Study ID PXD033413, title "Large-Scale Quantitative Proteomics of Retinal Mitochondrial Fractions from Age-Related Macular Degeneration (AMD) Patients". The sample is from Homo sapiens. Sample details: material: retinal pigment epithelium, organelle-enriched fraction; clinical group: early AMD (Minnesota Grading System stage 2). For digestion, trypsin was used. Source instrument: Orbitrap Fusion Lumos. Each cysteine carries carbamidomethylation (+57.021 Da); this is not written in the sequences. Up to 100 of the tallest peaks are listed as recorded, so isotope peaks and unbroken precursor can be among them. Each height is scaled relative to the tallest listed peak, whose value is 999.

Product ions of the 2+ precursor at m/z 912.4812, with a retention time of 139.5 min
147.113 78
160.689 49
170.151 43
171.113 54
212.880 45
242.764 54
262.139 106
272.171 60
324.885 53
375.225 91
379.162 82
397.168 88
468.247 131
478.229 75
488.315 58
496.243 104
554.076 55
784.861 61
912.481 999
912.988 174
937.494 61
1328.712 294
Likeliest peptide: PPDSVPSLQNMGLLLDK - 0.90
Formula: C80H134N20O26S
Matched intensity: 83%
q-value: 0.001
Organism: Homo sapiens
Neutral mass: 1822.948 Da
Termini: one end was not made by the enzyme
Order taken from the database: P1-S4, P6-L13
Interpreted peaks:
mz,ion
147.113,y1
171.113,internal-GL
262.139,y2
375.225,y3
379.162,b4-H2O
397.168,b4
468.247,a5
478.229,b5-H2O
488.315,y4
496.243,b5
912.481,prec(2+)
912.988,prec(2+) M+1
1328.712,y12